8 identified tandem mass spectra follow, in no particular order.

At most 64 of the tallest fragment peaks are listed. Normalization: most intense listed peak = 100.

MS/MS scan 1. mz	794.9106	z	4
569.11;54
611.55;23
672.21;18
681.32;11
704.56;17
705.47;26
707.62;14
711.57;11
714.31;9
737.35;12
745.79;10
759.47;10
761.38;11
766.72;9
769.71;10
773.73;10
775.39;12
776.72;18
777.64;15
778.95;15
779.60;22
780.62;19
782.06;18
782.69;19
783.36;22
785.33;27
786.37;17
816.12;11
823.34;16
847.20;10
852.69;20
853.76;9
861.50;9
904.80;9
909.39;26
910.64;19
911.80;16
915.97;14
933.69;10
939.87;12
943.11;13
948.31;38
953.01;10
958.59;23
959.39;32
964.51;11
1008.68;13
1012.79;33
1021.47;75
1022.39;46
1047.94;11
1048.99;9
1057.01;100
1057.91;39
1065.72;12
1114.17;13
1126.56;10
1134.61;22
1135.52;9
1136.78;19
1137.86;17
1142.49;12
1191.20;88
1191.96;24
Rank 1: MHIAEAGSPGNPVVLLLHGFPELWYSWR (90%)
Marked peaks:
569.11,y8++
611.55,y4+
681.32,b14++ or b20+++
779.60,b8-H2O+ or y5-H2O+
1021.47,b20++
1057.01,y17++
1065.72,b11+
1136.78,y8+
1142.49,y19++

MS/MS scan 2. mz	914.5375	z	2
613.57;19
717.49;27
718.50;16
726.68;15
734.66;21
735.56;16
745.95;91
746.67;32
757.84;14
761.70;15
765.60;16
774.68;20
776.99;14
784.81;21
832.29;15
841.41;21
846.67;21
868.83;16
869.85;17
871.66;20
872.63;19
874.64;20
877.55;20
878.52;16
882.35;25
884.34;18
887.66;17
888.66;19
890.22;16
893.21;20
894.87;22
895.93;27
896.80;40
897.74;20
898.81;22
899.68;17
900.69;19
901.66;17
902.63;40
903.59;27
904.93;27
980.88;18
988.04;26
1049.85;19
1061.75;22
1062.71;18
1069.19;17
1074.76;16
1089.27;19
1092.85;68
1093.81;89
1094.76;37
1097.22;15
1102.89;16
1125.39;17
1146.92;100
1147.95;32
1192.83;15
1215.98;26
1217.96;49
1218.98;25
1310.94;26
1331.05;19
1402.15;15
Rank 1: VTLLAIAPHWLPMPLR (99%)
Marked peaks:
613.57,y5+
726.68,y6+
761.70,b8-H2O+
898.81,b9-H2O+
1049.85,y8+
1102.89,b10+
1146.92,y9+
1147.95,y9+ isotope
1215.98,b11+
1217.96,y10+
1218.98,y10+ isotope
1331.05,y11+
1402.15,y12+

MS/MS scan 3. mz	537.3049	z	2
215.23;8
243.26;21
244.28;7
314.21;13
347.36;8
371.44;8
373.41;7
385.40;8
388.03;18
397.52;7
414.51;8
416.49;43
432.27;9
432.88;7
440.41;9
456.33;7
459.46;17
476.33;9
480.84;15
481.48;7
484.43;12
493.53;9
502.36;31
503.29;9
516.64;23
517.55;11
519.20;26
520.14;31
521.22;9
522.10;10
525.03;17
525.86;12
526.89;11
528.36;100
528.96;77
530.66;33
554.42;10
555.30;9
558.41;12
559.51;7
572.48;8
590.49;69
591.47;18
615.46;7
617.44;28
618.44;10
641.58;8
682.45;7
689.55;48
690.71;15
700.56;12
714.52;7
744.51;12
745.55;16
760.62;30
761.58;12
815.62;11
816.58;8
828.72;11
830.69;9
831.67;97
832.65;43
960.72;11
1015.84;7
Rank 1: IEAAVMSKPK (99%)
Marked peaks:
215.23,a2+
243.26,b2+
244.28,y2+
314.21,b3+
385.40,b4+
416.49,y8++
456.33,a5+
459.46,y4+
484.43,b5+
528.36,precursor-H2O++
572.48,y5-H2O+
590.49,y5+
591.47,y5+ isotope
615.46,b6+
689.55,y6+
690.71,y6+ isotope
760.62,y7+
761.58,y7+ isotope
830.69,b8+
831.67,y8+
832.65,y8+ isotope
960.72,y9+

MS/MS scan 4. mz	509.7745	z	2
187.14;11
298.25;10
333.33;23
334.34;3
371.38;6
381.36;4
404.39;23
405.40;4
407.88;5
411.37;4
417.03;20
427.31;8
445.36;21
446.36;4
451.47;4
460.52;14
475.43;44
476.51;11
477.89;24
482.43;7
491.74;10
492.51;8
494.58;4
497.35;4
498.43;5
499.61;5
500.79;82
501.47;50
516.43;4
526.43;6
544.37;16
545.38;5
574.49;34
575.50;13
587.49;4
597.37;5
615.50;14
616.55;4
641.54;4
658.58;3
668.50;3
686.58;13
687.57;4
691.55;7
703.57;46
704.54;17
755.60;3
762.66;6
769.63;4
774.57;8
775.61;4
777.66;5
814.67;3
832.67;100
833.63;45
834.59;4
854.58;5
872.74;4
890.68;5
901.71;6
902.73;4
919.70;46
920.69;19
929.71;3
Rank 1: VSEEVAASVK (99%)
Marked peaks:
187.14,b2+
298.25,b3-H2O+
333.33,y3+
404.39,y4+
405.40,y4+ isotope
417.03,y8++
427.31,b4-H2O+
445.36,b4+
446.36,b4+ isotope
460.52,y9++
475.43,y5+
476.51,y5+ isotope
500.79,precursor-H2O++
516.43,a5+
526.43,b5-H2O+
544.37,b5+
545.38,b5+ isotope
574.49,y6+
575.50,y6+ isotope
587.49,a6+
597.37,b6-H2O+
615.50,b6+
616.55,b6+ isotope
668.50,b7-H2O+
686.58,b7+
687.57,b7+ isotope
703.57,y7+
704.54,y7+ isotope
814.67,y8-H2O+
832.67,y8+
833.63,y8+ isotope
854.58,b9-H2O+
919.70,y9+
920.69,y9+ isotope

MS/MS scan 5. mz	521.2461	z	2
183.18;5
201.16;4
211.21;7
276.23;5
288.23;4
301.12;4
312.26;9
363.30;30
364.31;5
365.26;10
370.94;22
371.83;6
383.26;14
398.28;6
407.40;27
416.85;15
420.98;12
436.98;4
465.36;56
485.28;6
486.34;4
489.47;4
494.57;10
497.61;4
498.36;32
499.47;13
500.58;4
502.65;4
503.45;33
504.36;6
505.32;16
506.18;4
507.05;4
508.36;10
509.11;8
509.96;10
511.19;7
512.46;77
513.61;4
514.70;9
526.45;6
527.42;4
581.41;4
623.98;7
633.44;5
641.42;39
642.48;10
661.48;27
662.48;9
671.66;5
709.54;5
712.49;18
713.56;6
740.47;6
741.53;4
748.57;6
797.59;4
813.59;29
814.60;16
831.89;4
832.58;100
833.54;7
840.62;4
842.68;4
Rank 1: EVTADYSTR (99%)
Marked peaks:
201.16,a2+
211.21,b2-H2O+
276.23,y2+
312.26,b3-H2O+
363.30,y3+
364.31,y3+ isotope
383.26,b4-H2O+
407.40,y7++
498.36,b5-H2O+
499.47,b5-H2O+ isotope
508.36,y4-H2O+
512.46,precursor-H2O++
526.45,y4+
641.42,y5+
642.48,y5+ isotope
661.48,b6-H2O+
662.48,b6-H2O+ isotope
712.49,y6+
713.56,y6+ isotope
748.57,b7-H2O+
813.59,y7+
814.60,y7+ isotope

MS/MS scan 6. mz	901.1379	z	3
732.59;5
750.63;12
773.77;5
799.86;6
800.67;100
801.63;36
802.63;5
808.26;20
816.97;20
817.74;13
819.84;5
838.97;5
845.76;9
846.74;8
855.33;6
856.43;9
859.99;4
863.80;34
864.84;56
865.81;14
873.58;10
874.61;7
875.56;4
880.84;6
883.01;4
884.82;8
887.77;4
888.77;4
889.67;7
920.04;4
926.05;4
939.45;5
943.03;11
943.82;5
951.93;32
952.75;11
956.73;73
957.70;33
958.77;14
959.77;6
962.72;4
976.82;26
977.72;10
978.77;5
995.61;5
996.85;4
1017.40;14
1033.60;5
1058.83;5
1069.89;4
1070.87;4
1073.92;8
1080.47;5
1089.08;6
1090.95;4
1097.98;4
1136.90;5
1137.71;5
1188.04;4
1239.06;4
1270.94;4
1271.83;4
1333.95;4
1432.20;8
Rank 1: SYGSIEILINNAGVNSIGVPDLEQAK (90%)
Marked peaks:
732.59,b7-H2O+
750.63,b7+
800.67,y7+
801.63,y7+ isotope
808.26,b16-H2O++
816.97,b16++
845.76,b8-H2O+
863.80,y17++
864.84,b17-H2O++
873.58,b17++
951.93,b19++
956.73,y9+
957.70,y9+ isotope
976.82,b9+ or y19++
1069.89,y10+
1090.95,b10+
1097.98,y21++
1270.94,y12+
1271.83,y12+ isotope

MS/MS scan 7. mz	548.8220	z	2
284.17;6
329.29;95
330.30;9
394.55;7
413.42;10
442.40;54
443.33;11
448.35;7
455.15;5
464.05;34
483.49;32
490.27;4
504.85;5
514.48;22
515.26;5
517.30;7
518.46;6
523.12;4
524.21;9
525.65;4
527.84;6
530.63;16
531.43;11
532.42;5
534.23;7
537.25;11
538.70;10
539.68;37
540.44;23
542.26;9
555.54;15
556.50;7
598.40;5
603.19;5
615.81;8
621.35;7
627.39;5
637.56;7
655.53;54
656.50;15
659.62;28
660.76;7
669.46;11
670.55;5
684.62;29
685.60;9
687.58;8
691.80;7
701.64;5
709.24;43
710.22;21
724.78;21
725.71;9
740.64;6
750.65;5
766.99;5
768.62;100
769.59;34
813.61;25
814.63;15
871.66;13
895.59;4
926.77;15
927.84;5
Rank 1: VALEELLPGR (99%)
Marked peaks:
329.29,y3+
413.42,b4+
442.40,y4+
443.33,y4+ isotope
464.05,y8++
514.48,a5+
539.68,precursor-H2O++
555.54,y5+
556.50,y5+ isotope
637.56,b6-H2O+
655.53,b6+
656.50,b6+ isotope
684.62,y6+
685.60,y6+ isotope
740.64,a7+
750.65,b7-H2O+
768.62,b7+
769.59,b7+ isotope
813.61,y7+
814.63,y7+ isotope
926.77,y8+
927.84,y8+ isotope

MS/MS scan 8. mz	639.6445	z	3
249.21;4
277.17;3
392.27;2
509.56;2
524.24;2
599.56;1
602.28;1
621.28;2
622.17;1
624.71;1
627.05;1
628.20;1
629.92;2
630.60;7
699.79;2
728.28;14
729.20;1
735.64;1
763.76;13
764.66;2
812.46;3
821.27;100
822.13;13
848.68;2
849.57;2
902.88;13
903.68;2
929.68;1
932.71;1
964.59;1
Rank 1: LYDAGNQLIQAMGEEHK (90%)
Marked peaks:
249.21,a2+
277.17,b2+
392.27,b3+
699.79,y12++
728.28,y13++
763.76,y14++
821.27,y15++
902.88,y16++

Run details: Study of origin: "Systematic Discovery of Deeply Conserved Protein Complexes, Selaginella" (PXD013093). Sample species: Selaginella moellendorffii. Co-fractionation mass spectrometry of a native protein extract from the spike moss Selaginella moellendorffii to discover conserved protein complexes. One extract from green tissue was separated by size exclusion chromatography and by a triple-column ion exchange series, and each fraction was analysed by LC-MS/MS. The digest was prepared with trypsin. Measurements were performed with Orbitrap Fusion Lumos as the instrument. The fragment scans are low resolution (about ±0.5 m/z).